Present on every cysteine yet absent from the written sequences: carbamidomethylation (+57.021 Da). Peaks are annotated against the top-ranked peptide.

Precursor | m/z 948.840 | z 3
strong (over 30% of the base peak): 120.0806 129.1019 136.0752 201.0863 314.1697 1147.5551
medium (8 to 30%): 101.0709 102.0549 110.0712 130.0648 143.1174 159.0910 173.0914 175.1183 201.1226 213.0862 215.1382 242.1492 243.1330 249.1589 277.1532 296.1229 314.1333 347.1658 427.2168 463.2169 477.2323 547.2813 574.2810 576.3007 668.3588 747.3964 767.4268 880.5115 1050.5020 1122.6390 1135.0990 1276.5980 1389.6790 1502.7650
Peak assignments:
175.1183 → y1 +R
347.1658 → y3 +GD
547.2813 → y5 +SL
747.3964 → y7 +SI
1050.5020 → y10 +SSE
1147.5551 → y11 +P
574.2810 → y11²⁺
1276.5980 → y12 +E
1389.6790 → y13 +L
1502.7650 → y14 +L
1135.0990 → y21²⁺
201.0863 → b2 +AE
314.1697 → b3 +I
477.2323 → b4 +Y
576.3007 → b5 +V
173.0914 → a2
201.1226 → int SI
213.0862 → int PD
215.1382 → int TI
242.1492 → int IQ
243.1330 → int EI
249.1589 → int IY-CO
277.1532 → int IY
296.1229 → int PDT-H2O
314.1333 → int PDT
427.2168 → int PDTI
668.3588 → int PDTIIQ
101.0709 → imm(Q)
102.0549 → imm(E)
136.0752 → imm(Y)
Suggested sequence: AEIYVPDTIIQVLLEPSSESISLGDR [90%]
Mods: none
Chemical formula: C126H206N30O44
Calculated mass: 2843.4804 Da
Backbone bonds with an ion: 13 of 25
Protein match: UNC-52/Perlecan, putative (Bm8494, A0A4E9FES7)
Location: 2439-2464
Order not fixed by the main ion series: A1-E2, P6-V12, S17-E19, S20-I21, S22-L23, G24-D25

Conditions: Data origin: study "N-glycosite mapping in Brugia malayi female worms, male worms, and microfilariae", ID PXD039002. Organism of origin: Brugia malayi. Recorded for this sample: material: whole worms; time: adult male; treatment: PNGase F deglycosylation in 18O water; extract: total tryptic peptides (no enrichment). Proteins were cut into peptides with trypsin. The measurements were made on Q Exactive.